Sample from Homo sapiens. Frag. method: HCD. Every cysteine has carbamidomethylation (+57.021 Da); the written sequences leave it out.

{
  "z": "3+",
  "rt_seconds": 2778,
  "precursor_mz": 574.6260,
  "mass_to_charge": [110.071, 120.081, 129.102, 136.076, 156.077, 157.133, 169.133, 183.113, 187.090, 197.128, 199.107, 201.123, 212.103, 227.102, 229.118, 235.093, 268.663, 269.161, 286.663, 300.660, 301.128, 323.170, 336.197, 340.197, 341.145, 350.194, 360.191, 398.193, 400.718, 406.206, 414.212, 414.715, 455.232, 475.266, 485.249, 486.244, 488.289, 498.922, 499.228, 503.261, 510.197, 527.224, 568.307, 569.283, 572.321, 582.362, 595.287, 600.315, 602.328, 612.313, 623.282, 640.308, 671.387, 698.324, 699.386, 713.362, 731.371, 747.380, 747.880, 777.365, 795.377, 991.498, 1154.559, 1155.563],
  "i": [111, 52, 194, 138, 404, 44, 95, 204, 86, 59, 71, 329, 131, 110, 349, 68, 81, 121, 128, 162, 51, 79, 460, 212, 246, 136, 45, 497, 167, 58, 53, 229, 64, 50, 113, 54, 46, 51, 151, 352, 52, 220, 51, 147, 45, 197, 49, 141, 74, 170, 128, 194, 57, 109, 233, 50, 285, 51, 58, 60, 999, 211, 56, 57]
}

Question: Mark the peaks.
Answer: imm. H = 110.071; imm. Y = 136.076; y1 = 156.077; int PV-CO = 169.133; int PV = 197.128; int PE-CO = 199.107; a2 = 201.123; int PN = 212.103; int PE = 227.102; b2 = 229.118; y2 = 269.161; int NW = 301.128; int PNK = 340.197; int PEN = 341.145; int YPV = 360.191; y6^2+ = 398.193; b7-NH3^2+ = 406.206; int NWL = 414.212; b7^2+ = 414.715; int KYPV = 488.289; int PNKY = 503.261; int PENW = 527.224; b5 = 568.307; y4 = 569.283; int PNKYP = 600.315; int PENWL = 640.308; y5 = 698.324; int PNKYPV = 699.386; b6-H2O = 713.362; b6 = 731.371; y12^2+ = 747.380; y12^2+ isotope = 747.880; y6-H2O = 777.365; y6 = 795.377; y8 = 991.498; y9 = 1154.559; y9 isotope = 1155.563

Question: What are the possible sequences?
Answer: LDPNKYPVPENWLH
Posterior probability: 0.99

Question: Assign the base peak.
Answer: The peak at m/z 795.377 is y6: the last 6 residues (PENWLH), charge 1+.

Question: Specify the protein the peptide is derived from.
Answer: Flap endonuclease 1 (FEN1, P39748), residues 263 to 276.

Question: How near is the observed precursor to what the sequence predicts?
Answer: The computed m/z is 574.6264; the error is therefore -0.7 ppm.

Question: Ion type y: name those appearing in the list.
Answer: y1, y2, y4, y5, y6, y8, y9 and y12.